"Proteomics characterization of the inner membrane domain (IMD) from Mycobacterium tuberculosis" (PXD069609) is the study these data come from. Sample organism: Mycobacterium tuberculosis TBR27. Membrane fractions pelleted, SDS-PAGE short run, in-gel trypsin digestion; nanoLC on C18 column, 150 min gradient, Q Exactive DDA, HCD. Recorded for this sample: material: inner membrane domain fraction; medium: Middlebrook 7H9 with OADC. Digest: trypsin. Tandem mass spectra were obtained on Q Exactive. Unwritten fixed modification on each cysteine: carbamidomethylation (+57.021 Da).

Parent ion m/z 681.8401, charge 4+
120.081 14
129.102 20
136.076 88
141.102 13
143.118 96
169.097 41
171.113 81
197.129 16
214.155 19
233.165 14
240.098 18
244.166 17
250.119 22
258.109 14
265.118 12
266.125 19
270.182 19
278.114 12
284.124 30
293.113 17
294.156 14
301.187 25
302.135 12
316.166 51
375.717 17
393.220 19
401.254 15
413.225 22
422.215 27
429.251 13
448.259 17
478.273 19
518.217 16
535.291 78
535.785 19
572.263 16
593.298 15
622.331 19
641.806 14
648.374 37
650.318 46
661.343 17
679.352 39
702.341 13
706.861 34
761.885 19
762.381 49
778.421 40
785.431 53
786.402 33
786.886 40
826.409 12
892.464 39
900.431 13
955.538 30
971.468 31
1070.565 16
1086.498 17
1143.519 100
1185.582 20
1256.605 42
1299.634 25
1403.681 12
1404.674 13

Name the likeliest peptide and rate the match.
{"GVHQLSGVNYEQINDDGLHISFGPK": "99%"}

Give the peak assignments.
120.08 = F immonium, 129.10 = a2, 136.08 = Y immonium, 143.12 = int(GL-28), 171.11 = int(GL), 240.10 = int(EQ-18), 244.17 = y2, 250.12 = int(NY-28), 258.11 = int(EQ), 265.12 = int(YE-28), 266.13 = int(HQ), 278.11 = int(NY), 293.11 = int(YE), 294.16 = b3, 301.19 = y3, 393.22 = y7^2, 422.22 = b4, 448.26 = y4, 478.27 = y9^2, 535.79 = y10^2, 593.30 = y11^2, 622.33 = b6, 641.81 = y12-17^2, 648.37 = y6, 650.32 = y12^2, 661.34 = b7-18, 679.35 = b7, 706.86 = y13^2, 762.38 = y14-17^2, 778.42 = b8, 785.43 = y7, 826.41 = y15-18^2, 892.46 = b9, 955.54 = y9, 1070.57 = y10, 1185.58 = y11, 1299.63 = y12

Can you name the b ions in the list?
b3, b4, b6, b7, b8 and b9.

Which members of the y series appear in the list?
y2, y3, y4, y6, y7, y9, y10, y11, y12 and y13.

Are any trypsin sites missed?
It has none.

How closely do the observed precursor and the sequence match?
Theory gives m/z 681.8399; the error is then +0.3 ppm.